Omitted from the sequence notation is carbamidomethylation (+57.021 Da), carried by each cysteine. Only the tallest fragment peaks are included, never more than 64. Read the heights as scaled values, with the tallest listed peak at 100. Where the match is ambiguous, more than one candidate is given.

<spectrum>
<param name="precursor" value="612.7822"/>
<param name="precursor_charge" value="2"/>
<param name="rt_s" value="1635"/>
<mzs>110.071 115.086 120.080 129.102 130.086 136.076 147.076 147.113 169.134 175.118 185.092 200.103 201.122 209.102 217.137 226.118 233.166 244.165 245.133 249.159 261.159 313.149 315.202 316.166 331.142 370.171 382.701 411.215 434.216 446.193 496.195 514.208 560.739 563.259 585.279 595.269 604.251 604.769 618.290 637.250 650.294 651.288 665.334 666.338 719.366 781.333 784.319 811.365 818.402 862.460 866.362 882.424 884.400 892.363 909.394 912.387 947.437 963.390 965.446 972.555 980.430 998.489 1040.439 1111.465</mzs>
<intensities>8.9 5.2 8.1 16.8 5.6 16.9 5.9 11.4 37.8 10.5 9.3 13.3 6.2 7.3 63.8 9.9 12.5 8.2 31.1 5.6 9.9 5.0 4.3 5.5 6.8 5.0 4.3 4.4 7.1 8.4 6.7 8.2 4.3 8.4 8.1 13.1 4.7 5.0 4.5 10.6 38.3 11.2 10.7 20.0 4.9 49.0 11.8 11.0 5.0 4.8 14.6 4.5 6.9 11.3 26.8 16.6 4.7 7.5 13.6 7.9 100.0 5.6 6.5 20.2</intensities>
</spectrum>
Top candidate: IMAQMSEMQR
Probability: 99%
Modifications: none | Mass error: +3.1 ppm | Backbone bonds with an ion: 8 of 9 | Protein match: E3 ubiquitin-protein ligase UBR2 (Ubr2, Q6WKZ8) | Location: 1045-1054 | Protein's organism: Mus musculus | Precursor neutral mass: 1223.550 Da | Order not fixed by the main ion series: M8-Q9
Peak labels:
175.12 y1
200.10 AQ internal
217.14 a2
245.13 b2
316.17 b3
331.14 MAQ internal
434.22 y3
446.19 y7-18^2
563.26 y4
650.29 y5
781.33 y6
892.36 y7-17
909.39 y7
963.39 y8-17
980.43 y8
1111.47 y9

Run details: Species sampled: Mus musculus. Experimental condition: material: primary myoblasts; genotype: floxed control (Tnf flox); time: 2 days differentiation; extract: cytoplasmic protein fraction. Proteolytic enzyme: trypsin. The fragmentation method was HCD, and the measurements were made on Orbitrap Exploris 480.